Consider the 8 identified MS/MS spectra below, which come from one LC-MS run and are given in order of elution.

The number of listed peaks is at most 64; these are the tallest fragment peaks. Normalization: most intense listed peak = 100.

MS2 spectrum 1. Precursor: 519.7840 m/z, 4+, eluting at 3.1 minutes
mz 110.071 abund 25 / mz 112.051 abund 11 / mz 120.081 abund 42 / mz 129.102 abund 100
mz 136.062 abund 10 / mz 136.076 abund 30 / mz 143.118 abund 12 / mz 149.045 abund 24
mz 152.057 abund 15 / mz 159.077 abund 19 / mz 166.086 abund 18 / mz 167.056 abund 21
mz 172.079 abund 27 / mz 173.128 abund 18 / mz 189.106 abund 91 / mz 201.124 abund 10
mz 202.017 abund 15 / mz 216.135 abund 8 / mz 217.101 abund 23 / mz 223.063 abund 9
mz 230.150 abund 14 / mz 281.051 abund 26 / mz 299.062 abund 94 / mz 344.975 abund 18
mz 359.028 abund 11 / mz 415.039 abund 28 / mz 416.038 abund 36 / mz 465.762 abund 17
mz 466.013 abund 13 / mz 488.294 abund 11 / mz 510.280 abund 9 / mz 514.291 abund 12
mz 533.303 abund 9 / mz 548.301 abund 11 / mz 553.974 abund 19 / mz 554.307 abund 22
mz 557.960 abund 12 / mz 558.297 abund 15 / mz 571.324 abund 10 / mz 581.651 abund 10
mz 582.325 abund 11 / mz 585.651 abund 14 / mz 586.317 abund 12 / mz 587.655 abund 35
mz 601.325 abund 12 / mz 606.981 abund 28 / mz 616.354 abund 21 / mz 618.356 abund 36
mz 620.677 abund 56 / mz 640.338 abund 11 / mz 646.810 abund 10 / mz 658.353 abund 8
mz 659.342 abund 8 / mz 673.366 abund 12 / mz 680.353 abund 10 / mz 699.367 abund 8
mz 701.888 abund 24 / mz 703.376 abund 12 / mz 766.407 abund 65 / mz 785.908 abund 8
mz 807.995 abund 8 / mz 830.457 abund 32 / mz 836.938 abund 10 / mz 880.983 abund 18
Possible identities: {"CIVTKEGIREETVSLRKD": "good, 90%"}
Formula: C87H154N26O30S
Calculated monoisotopic mass: 2075.1045 Da
Mass error: +1.2 ppm
Share of listed intensity explained: 34%
Residues the ladder does not order: C1-I2, G7-T12, S14-D18
Annotation: a2+ (189.106), b2+ (217.101), y16++++ (465.762), y16++++ iso1 (466.013), y14+++ (553.974), y14+++ iso1 (554.307), y15+++ (587.655), y5-NH3+ (601.325), y5+ (618.356), y16+++ (620.677), b12++ (680.353), y12++ (701.888), y13++ (766.407), y14++ (830.457), y15++ (880.983)

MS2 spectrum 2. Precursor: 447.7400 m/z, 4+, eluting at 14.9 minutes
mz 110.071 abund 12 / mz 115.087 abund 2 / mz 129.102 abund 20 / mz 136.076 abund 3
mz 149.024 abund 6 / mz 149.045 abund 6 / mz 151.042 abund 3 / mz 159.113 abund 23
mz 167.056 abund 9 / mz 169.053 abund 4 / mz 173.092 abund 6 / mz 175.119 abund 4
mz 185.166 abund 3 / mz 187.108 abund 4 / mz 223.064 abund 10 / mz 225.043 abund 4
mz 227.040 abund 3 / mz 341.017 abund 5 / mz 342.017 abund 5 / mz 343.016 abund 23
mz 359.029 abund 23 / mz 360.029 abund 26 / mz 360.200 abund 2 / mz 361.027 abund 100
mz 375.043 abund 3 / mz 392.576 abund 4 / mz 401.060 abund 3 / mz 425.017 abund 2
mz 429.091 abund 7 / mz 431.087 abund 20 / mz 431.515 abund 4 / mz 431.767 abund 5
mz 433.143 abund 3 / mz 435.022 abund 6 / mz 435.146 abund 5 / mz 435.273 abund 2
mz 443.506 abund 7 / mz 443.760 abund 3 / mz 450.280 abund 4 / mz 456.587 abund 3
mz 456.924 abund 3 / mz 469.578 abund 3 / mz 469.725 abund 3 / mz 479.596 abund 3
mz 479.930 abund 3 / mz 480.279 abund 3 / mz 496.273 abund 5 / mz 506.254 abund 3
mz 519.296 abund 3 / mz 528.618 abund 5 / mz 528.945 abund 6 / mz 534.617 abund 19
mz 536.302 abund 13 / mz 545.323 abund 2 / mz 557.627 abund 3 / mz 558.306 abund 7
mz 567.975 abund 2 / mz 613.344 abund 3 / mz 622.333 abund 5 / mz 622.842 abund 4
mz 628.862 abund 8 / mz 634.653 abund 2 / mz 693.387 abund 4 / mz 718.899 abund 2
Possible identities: {"SVDTEGKGDIQQARKR": "good, 90%"}
Formula: C72H126N26O27
Calculated monoisotopic mass: 1786.9286 Da
Mass error: +1.3 ppm
Share of listed intensity explained: 17%
Residues the ladder does not order: S1-V2, G6-K7, G8-D9, I10-K15
Annotation: a2+ (159.113), y1+ (175.119), b2+ (187.108), y7++ (450.280), y13+++ (496.273), y14+++ (534.617), y9++ (536.302), y11++ (628.862), y12++ (693.387)

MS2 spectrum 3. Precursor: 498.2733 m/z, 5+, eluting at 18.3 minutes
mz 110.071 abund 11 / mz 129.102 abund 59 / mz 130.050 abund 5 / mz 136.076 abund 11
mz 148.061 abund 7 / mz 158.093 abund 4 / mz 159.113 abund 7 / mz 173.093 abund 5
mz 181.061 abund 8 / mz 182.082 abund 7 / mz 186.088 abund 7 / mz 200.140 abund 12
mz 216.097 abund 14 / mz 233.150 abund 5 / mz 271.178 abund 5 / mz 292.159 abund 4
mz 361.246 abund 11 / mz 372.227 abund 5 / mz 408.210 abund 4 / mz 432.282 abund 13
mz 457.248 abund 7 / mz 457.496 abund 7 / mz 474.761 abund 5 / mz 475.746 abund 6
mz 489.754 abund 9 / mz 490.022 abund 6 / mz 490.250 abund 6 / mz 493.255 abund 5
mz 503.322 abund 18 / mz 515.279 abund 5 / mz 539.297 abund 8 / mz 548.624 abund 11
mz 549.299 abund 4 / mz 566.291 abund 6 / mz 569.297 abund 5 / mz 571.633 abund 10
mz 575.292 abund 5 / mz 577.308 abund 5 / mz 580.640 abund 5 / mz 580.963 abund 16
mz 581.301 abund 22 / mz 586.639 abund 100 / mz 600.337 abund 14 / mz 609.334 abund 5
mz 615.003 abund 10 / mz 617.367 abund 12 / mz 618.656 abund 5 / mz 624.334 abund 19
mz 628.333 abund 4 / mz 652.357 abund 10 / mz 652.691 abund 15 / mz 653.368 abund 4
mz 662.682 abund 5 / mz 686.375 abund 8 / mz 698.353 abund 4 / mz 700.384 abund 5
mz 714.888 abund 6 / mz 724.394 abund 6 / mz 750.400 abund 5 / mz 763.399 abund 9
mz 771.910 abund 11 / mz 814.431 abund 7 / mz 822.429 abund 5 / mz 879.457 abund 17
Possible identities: {"SQNTKRESGRKVQSGNINAAKTI": "good, 90%"}
Formula: C101H179N37O36
Calculated monoisotopic mass: 2486.3313 Da
Mass error: -0.5 ppm
Share of listed intensity explained: 41%
Residues the ladder does not order: S1-Q2, N3-V12, S14-G15, T22-I23
Annotation: b2+ (216.097), y2+ (233.150), int(AAK) (271.178), y3+ (361.246), int(AAKT) (372.227), y4+ (432.282), y5+ (503.322), b15+++ (548.624), b16+++ (586.639), y6-NH3+ (600.337), y6+ (617.367), b17+++ (624.334), b11-NH3++ (628.333), b12++ (686.375), b6-NH3+ (698.353), b13++ (750.400), b15++ (822.429), b16++ (879.457)

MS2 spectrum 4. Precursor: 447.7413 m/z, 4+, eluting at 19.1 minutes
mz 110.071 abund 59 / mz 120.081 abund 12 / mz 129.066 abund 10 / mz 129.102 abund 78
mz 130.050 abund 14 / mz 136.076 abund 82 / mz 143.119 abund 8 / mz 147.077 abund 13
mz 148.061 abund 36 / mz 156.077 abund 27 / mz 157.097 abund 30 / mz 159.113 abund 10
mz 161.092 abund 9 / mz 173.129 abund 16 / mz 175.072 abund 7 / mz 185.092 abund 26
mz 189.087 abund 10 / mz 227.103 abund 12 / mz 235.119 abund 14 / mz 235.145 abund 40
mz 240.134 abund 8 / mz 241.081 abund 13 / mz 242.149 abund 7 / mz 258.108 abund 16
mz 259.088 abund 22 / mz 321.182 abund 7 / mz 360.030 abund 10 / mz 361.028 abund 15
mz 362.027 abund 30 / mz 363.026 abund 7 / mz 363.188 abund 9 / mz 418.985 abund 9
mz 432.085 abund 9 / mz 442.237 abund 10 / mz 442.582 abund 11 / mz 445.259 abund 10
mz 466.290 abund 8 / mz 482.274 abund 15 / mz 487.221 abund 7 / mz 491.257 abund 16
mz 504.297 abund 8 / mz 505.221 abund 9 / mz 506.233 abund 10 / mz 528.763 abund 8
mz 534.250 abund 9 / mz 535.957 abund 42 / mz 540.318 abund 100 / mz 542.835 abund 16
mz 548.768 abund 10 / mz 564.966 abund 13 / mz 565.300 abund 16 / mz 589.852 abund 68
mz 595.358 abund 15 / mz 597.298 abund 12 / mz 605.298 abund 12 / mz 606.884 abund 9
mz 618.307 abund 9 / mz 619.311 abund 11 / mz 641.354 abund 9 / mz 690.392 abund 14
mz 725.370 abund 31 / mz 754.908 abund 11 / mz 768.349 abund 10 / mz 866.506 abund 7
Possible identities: {"DPLRIPPHHPHTSRQ": "good, 90%"}
Formula: C78H122N28O21
Calculated monoisotopic mass: 1786.9339 Da
Mass error: +1.2 ppm
Share of listed intensity explained: 20%
Residues the ladder does not order: P2-R4, P7-H9, P10-H11, T12-R14
Annotation: imm(H) (110.071), y1-H2O+ (129.066), y1-NH3+ (130.050), y1+ (147.077), a2+ (185.092), y6++ (363.188), y14++++ (418.985), b4+ (482.274), y4+ (491.257), y9++ (548.768), b5+ (595.358), y10++ (597.298), y6+ (725.370)

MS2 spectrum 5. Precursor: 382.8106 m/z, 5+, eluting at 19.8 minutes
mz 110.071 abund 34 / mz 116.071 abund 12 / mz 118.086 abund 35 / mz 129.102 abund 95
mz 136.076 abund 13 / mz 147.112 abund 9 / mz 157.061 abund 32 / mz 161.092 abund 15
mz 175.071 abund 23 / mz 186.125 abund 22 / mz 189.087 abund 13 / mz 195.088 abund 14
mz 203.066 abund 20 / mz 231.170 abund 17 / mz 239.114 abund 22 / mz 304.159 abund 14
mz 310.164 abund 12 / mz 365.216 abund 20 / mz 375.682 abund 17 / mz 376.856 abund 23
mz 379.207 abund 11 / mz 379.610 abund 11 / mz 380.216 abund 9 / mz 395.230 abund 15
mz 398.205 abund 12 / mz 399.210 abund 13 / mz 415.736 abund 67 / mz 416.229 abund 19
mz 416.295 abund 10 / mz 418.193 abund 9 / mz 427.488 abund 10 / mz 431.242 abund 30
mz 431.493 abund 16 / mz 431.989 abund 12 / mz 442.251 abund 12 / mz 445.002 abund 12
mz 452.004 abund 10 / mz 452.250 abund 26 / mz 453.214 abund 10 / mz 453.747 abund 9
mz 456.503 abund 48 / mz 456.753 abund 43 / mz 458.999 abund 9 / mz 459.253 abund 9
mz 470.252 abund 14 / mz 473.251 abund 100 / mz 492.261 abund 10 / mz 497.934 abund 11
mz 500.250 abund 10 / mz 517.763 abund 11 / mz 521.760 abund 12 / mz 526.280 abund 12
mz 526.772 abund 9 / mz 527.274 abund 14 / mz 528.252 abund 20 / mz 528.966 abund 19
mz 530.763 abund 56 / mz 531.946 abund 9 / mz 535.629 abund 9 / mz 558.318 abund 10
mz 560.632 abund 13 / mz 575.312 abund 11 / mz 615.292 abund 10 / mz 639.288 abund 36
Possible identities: {"STHGKFHGTVKAENGKLV": "good, 90%"}
Formula: C84H136N26O25
Calculated monoisotopic mass: 1909.0170 Da
Mass error: -0.2 ppm
Share of listed intensity explained: 17%
Residues the ladder does not order: S1-T2, G4-H7, G8-V10, K11-N14, G15-K16
Annotation: imm(H) (110.071), y1+ (118.086), a2+ (161.092), b2+ (189.087), y2+ (231.170), parent-H2O^5 (379.207), b7++ (398.205), y4+ (416.295), b8-NH3++ (418.193), b10-H2O++ (517.763), b10++ (526.772), y15+++ (528.966), y11++ (558.318), b16+++ (560.632)

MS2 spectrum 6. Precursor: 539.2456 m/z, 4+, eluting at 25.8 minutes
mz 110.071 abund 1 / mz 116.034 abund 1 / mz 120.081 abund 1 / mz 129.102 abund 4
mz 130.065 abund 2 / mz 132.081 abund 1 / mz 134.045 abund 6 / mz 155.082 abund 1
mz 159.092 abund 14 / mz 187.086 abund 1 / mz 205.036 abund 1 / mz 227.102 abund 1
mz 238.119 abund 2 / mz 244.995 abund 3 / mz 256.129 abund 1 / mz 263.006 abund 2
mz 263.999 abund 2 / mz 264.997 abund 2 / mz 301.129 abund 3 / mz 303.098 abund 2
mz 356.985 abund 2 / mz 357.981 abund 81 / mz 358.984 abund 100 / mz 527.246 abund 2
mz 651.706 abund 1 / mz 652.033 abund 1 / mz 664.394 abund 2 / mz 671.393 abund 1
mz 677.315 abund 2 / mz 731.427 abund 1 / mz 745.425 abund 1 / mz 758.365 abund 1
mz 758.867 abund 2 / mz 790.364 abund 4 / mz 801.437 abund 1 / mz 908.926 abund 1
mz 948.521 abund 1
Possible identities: {"YHFHRM[Oxidation]EKAHPEPGTWD": "good, 90%"}
Formula: C97H132N28O27S
Calculated monoisotopic mass: 2152.9537 Da
Mass error: -0.2 ppm
Share of listed intensity explained: 14%
Residues the ladder does not order: Y1-H2, F3-H10, P11-E12, P13-W16
Annotation: imm(H) (110.071), y1-H2O+ (116.034), imm(F) (120.081), y1+ (134.045), imm(W) (159.092), b2+ (301.129), b12+++ (527.246), b10++ (677.315), b12++ (790.364), b15-H2O++ (908.926)

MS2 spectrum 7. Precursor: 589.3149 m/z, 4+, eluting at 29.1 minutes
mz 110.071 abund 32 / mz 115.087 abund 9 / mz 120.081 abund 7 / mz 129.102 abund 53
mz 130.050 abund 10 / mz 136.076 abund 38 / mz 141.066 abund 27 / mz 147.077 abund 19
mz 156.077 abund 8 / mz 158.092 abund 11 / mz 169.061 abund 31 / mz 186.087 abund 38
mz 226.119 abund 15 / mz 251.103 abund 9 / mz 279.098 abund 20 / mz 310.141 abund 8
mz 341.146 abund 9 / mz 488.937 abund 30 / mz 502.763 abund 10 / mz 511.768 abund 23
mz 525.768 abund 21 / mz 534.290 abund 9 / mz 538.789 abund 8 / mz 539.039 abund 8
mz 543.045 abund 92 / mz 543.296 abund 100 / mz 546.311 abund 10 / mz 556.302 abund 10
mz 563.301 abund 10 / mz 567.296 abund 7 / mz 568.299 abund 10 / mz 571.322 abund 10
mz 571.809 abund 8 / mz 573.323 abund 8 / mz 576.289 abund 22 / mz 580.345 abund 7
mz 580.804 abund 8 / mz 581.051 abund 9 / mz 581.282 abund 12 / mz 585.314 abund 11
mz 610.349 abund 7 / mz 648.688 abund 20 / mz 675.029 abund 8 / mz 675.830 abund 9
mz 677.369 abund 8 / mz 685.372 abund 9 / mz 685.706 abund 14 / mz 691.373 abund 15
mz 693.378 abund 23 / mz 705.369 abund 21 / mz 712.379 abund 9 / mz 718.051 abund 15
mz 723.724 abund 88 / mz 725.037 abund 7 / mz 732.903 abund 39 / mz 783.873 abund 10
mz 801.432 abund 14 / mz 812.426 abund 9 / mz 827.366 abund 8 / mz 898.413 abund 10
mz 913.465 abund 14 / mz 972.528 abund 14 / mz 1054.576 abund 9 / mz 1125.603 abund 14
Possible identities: {"ANPQDKVHPNKAEFIRAKYQ": "firm, 99%"}
Formula: C105H164N32O30
Calculated monoisotopic mass: 2353.2291 Da
Mass error: +0.6 ppm
Share of listed intensity explained: 57%
Residues the ladder does not order: A1-N2, K6-V7, P9-K11, E13-K18
Annotation: imm(H) (110.071), imm(F) (120.081), y1-NH3+ (130.050), imm(Y) (136.076), y1+ (147.077), a2+ (158.092), b2-NH3+ (169.061), b2+ (186.087), y2+ (310.141), int(PQD) (341.146), y12+++ (488.937), y18++++ (543.045), y18++++ iso1 (543.296), y9++ (563.301), y15+++ (610.349), y16+++ (648.688), y17+++ (691.373), int(PQDKVH) (705.369), y18+++ (723.724), y12++ (732.903), y13++ (801.432), y16++ (972.528), y8+ (1054.576), y9+ (1125.603)

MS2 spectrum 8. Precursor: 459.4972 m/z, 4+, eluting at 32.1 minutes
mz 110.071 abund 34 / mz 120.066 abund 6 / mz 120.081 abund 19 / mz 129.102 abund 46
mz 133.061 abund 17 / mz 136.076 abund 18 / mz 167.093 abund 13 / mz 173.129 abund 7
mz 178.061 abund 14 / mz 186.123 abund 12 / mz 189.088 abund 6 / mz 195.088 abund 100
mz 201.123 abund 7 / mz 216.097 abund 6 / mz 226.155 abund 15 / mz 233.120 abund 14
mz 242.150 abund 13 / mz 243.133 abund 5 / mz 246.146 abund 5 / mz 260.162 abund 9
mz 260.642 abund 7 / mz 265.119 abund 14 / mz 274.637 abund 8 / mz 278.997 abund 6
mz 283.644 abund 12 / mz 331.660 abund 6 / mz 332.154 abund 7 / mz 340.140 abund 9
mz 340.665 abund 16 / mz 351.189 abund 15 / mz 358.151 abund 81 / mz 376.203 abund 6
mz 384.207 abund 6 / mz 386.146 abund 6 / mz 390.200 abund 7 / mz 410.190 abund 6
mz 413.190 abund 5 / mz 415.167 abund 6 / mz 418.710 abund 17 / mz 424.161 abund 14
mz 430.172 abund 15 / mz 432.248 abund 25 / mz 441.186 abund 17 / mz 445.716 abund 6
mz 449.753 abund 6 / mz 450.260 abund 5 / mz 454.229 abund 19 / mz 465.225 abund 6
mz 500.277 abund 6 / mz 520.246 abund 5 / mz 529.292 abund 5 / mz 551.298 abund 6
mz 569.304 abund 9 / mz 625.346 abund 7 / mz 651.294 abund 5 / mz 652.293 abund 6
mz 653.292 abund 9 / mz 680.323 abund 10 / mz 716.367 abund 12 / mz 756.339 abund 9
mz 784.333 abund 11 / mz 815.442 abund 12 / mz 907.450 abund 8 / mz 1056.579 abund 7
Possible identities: {"RGHNTNVGAIVFHPKST": "firm, 99%"}
Formula: C80H127N27O23
Calculated monoisotopic mass: 1833.9598 Da
Mass error: -0.1 ppm
Share of listed intensity explained: 36%
Residues the ladder does not order: R1-H3, P14-S16
Annotation: imm(H) (110.071), y1+ (120.066), imm(F) (120.081), b3-H2O++ (167.093), y2-H2O+ (189.088), b4++ (233.120), int(GAI) (242.150), b5-H2O++ (274.637), b5++ (283.644), b6-H2O++ (331.660), b6-NH3++ (332.154), b6++ (340.665), b3+ (351.189), b7++ (390.200), b8++ (418.710), y4+ (432.248), b9-NH3++ (445.716), b9++ (454.229), y5-H2O+ (551.298), y5+ (569.304), b6+ (680.323), y6+ (716.367), y7+ (815.442), b9+ (907.450), y10+ (1056.579)

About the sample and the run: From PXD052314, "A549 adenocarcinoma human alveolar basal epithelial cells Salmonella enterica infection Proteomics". Organisms in this study: Escherichia coli and Homo sapiens. Sample conditions: strain: A549; material: cells. No protease digestion was performed before the peptides were measured. Note that the data were acquired on Orbitrap Exploris 480 with HCD fragmentation.